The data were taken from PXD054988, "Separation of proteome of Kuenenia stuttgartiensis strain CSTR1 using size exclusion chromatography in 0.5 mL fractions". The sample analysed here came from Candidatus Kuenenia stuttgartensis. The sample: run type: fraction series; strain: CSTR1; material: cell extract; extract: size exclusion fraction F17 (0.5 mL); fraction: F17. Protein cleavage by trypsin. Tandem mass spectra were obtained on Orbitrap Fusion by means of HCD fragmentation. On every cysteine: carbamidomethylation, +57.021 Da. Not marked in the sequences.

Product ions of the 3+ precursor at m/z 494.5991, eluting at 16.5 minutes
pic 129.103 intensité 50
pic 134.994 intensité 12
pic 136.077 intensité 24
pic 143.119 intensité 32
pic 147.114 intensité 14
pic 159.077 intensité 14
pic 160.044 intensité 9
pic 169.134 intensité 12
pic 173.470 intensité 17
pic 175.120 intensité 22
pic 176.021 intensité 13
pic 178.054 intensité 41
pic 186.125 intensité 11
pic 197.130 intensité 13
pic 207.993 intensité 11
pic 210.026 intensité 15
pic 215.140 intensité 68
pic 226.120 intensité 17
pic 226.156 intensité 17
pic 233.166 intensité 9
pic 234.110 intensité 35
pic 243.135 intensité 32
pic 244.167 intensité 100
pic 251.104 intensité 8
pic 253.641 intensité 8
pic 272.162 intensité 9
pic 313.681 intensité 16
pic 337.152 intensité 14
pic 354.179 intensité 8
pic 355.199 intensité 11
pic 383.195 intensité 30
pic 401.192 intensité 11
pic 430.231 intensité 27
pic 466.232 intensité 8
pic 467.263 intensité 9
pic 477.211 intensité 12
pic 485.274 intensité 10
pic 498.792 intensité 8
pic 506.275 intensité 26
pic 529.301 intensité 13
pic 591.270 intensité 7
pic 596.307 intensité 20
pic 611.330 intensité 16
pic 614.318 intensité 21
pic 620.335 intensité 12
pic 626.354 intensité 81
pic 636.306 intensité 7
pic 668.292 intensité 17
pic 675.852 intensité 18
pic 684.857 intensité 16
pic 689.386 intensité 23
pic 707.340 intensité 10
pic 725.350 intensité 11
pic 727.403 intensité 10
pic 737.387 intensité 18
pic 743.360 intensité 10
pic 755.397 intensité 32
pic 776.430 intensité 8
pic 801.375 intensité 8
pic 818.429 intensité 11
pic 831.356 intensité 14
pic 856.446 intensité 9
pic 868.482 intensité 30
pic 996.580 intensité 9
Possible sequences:
  LEENKIEPVGEPK 99%
Modified residues: none | Chemical formula: C65H108N16O23 | Bond coverage: 10 of 12 | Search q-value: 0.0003 | Protein: Trigger factor (tig, Q1PW16) | Organism: Kuenenia stuttgartiensis | Observed mass: 1480.775 Da | Specificity: one end was not made by the enzyme
Matched peaks: 244.17 (y2), 626.35 (y6), 215.14 (a2), 129.10 (y1-H2O), 243.14 (b2), 755.40 (y7), 383.20 (EPVG internal), 868.48 (y8), 430.23 (y4), 614.32 (b5), 596.31 (b5-H2O), 675.85 (y12-H2O^2+), 737.39 (y7-H2O), 226.16 (y2-H2O), 684.86 (y12^2+), 313.68 (y6^2+), 611.33 (y11-H2O^2+), 147.11 (y1), 529.30 (y5), 197.13 (PV internal), 169.13 (PV-CO internal), 620.34 (y11^2+), 355.20 (y3-H2O), 727.40 (b6), 485.27 (ENKI internal), 856.45 (b7), 996.58 (y9), 498.79 (y9^2+)